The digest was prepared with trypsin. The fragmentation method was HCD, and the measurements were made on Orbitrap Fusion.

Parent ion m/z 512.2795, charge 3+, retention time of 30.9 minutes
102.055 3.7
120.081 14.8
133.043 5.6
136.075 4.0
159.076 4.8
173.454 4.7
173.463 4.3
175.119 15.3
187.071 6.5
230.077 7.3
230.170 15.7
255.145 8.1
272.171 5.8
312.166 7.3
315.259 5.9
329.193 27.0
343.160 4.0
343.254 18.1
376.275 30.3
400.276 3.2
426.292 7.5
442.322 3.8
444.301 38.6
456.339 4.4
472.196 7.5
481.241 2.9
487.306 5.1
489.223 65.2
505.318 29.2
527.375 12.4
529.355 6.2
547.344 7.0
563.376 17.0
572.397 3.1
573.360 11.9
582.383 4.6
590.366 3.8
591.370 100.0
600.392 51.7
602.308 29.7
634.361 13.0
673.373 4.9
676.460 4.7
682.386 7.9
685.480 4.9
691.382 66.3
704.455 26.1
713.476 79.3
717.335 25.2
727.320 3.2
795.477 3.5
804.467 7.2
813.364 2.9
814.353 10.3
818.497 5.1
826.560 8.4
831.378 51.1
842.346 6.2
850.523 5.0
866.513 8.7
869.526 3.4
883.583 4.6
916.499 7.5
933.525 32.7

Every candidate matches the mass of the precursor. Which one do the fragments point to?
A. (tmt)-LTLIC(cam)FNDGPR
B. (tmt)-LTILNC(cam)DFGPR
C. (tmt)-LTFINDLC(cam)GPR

Choice C ((tmt)-LTFINDLC(cam)GPR).

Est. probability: 0.99
Identified fragments:
175.12: y1+ +R
272.17: y2+ +P
329.19: y3+ +G
489.22: y4+ +C(cam)
602.31: y5+ +L
717.34: y6+ +D
831.38: y7+ +N
343.25: b1+ +(tmt)-L
444.30: b2+ +T
591.37: b3+ +F
704.46: b4+ +I
818.50: b5+ +N
933.53: b6+ +D
255.15: y2-NH3+
312.17: y3-NH3+
472.20: y4-NH3+
813.36: y7-H2O+
814.35: y7-NH3+
426.29: b2-H2O+
573.36: b3-H2O+
916.50: b6-NH3+
315.26: a1+
563.38: a3+
676.46: a4+
230.08: internal ND
343.16: internal IND
120.08: F immonium
133.04: C(cam) immonium
230.17: whole tag